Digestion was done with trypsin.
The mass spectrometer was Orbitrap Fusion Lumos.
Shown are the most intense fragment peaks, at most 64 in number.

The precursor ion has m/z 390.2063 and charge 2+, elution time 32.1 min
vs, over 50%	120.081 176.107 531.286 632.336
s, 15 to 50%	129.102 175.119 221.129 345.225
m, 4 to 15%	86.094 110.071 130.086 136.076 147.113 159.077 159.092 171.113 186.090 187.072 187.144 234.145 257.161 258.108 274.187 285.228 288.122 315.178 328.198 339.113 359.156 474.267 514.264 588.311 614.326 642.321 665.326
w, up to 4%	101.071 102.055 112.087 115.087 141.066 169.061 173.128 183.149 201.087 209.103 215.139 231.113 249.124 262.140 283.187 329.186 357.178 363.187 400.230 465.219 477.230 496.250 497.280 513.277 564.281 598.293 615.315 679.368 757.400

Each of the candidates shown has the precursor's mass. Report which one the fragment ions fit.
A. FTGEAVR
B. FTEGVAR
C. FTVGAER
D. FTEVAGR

A, that is, FTGEAVR. Matched b and y ion counts: 7 for A, 5 for B, 4 for C and 5 for D.

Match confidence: secure, 99%
Annotation:
| m/z | ion |
|---|---|
| 102.055 | Imm-E |
| 112.087 | Imm-R-NH3 |
| 120.081 | Imm-F |
| 141.066 | TG-H2O internal |
| 159.077 | TG internal |
| 169.061 | GE-H2O internal |
| 171.113 | AV internal |
| 175.119 | y(1) |
| 187.072 | GE internal |
| 201.087 | EA internal |
| 221.129 | a(2) |
| 231.113 | b(2)-H2O |
| 249.124 | b(2) |
| 257.161 | y(2)-NH3 |
| 258.108 | GEA internal |
| 274.187 | y(2) |
| 328.198 | y(3)-NH3 |
| 345.225 | y(3) |
| 357.178 | GEAV internal |
| 359.156 | TGEA internal |
| 474.267 | y(4) |
| 513.277 | y(5)-H2O |
| 514.264 | y(5)-NH3 |
| 531.286 | y(5) |
| 614.326 | y(6)-H2O |
| 615.315 | y(6)-NH3 |
| 632.336 | y(6) |